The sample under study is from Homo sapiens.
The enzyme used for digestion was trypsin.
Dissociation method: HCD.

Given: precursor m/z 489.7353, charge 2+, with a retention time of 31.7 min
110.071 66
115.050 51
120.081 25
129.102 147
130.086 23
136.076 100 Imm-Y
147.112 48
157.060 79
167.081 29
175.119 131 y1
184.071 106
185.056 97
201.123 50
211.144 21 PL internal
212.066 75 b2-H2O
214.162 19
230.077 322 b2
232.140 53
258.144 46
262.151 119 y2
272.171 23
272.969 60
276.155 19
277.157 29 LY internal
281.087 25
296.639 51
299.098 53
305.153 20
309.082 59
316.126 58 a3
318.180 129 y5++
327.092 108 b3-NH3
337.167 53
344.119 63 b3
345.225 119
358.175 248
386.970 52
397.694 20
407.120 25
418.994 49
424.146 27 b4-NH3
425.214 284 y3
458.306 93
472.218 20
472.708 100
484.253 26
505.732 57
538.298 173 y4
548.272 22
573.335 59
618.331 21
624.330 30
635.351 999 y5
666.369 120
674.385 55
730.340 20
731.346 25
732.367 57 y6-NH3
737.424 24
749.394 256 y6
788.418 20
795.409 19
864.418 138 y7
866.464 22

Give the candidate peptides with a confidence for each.
NN[+0.9840]NPLYSR
Confidence in the match: 90%
Competing matches: N[+0.9840]NNPLYSR, 5%

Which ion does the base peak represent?
The ion at m/z 635.351 is y5, corresponding to the last 5 residues (PLYSR), charge 1+.

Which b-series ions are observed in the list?
b2 and b3.

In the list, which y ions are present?
y1, y2, y3, y4, y5, y6 and y7.